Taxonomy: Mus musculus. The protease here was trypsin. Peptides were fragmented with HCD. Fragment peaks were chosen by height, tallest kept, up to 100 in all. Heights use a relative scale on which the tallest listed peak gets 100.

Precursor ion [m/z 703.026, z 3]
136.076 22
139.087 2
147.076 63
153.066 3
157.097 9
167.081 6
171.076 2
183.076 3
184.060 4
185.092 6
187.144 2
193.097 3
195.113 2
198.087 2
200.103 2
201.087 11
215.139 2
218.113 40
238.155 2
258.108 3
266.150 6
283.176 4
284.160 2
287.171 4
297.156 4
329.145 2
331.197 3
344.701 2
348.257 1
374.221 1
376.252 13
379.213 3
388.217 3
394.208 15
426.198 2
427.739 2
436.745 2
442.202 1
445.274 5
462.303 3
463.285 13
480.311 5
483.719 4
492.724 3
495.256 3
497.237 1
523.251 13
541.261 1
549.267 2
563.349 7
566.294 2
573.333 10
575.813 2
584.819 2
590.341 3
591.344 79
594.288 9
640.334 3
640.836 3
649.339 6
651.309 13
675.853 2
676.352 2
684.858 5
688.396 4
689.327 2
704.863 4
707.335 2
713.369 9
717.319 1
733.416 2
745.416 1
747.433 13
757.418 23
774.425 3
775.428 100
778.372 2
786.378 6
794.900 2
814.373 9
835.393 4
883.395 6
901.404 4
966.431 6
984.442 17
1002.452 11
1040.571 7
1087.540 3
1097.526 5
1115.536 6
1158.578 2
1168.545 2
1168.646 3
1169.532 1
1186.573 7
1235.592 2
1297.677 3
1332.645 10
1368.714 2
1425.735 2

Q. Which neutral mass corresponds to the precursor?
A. From (m/z − 1.00728) × 3 we get 2106.056 Da.

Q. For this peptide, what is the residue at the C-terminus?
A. Glutamine, symbol Q.

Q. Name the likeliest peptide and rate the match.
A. (+304.21)-ASQPSPPAQEAGYSTLAQ (confident)

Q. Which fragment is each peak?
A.
147.076	y1
218.113	y2
331.197	y3
1235.592	y12
1332.645	y13
376.252	b1
463.285	b2
591.344	b3
688.396	b4
775.428	b5
1040.571	b8
1297.677	b10
1368.714	b11
1425.735	b12
200.103	y2-H2O
201.087	y2-NH3
445.274	b2-H2O
573.333	b3-H2O
757.418	b5-H2O
348.257	a1
563.349	a3
747.433	a5
157.097	internal PS-CO
167.081	internal PS-H2O
185.092	internal PS
187.144	internal TL-CO
195.113	internal PP
215.139	internal TL
258.108	internal QE
266.150	internal PPA
297.156	internal PAQ
329.145	internal AQE
394.208	internal PPAQ
426.198	internal PAQE
497.237	internal PAQEA
523.251	internal PPAQE
594.288	internal PPAQEA
136.076	immonium Y

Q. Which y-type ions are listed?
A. y1, y2, y3, y12 and y13.

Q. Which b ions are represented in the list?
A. b1, b2, b3, b4, b5, b8, b10, b11 and b12.

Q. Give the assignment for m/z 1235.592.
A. m/z 1235.592 is labelled y12, which refers to the last 12 residues (PAQEAGYSTLAQ), charge 1+.

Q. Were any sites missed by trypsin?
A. No.